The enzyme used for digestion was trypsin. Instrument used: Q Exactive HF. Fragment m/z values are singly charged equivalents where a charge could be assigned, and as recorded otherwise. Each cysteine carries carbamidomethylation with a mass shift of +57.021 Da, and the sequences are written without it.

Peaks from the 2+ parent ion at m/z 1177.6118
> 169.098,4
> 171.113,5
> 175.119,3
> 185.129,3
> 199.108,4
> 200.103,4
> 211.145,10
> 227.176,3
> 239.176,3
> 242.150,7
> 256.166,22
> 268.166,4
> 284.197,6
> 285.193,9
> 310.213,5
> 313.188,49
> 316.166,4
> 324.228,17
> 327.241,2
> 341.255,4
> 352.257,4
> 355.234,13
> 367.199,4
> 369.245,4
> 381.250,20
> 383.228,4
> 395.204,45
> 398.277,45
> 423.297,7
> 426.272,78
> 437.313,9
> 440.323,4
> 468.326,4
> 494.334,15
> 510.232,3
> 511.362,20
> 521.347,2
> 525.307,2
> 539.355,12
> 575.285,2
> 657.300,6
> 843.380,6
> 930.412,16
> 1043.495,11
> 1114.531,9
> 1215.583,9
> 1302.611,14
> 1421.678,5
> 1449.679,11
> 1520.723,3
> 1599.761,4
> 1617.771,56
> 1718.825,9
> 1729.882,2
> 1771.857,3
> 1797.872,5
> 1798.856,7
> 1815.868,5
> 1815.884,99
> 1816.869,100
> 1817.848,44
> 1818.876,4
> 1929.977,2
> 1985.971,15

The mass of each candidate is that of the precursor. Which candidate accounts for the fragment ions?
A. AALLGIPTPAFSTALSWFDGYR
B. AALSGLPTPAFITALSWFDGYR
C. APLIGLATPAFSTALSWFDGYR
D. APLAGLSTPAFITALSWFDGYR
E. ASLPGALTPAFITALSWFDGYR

A, sequence AALLGIPTPAFSTALSWFDGYR.

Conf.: almost certain
Peak annotations: {"y1": 175.119, "b3": 256.166, "internal GIP": 268.166, "internal LLG": 284.197, "internal PAF": 316.166, "internal ALLG": 355.234, "internal PTPA": 367.199, "internal LGIP": 381.250, "y3": 395.204, "a5": 398.277, "b5": 426.272, "y4": 510.232, "a6": 511.362, "b6-H2O": 521.347, "b6": 539.355, "internal PAFSTA": 575.285, "y5": 657.300, "y6": 843.380, "y7": 930.412, "y8": 1043.495, "y9": 1114.531, "y10": 1215.583, "y11": 1302.611, "y12": 1449.679, "y13": 1520.723, "y14-H2O": 1599.761, "y14": 1617.771, "y15": 1718.825, "y16-H2O": 1797.872, "y16-NH3": 1798.856, "y16": 1815.868, "y18": 1985.971}